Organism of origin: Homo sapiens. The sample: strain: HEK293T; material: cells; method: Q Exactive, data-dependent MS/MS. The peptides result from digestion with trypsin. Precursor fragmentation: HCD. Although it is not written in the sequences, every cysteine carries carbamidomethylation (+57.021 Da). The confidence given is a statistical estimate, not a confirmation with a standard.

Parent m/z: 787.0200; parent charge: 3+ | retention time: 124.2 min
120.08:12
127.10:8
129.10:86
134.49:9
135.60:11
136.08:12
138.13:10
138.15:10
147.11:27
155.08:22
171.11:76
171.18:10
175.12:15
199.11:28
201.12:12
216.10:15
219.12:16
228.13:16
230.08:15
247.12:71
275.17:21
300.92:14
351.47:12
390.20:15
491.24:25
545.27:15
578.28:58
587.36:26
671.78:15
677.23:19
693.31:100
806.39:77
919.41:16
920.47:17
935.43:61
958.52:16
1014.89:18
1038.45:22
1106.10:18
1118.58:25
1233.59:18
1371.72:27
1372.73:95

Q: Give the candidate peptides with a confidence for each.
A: KLMTIMDSM(+15.99)NDQELDSTDGAK (prob. 0.85); KLMTIM(+15.99)DSMNDQELDSTDGAK (prob. 0.15)
The site of the modification is ambiguous.

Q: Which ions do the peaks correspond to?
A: 693.31 = y7 | 129.10 = y1-H2O | 806.39 = y8 | 935.43 = y9 | 578.28 = y6 | 147.11 = y1 | 587.36 = b5 | 491.24 = y5 | 275.17 = y3 | 920.47 = b8 | 390.20 = y4 | 201.12 = y2-NH3

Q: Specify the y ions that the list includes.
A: y1, y3, y4, y5, y6, y7, y8 and y9.

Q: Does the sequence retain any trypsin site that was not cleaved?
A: missed=1; after K1.

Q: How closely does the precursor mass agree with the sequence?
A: m/z (calc) = 787.0202; error = -0.3 ppm.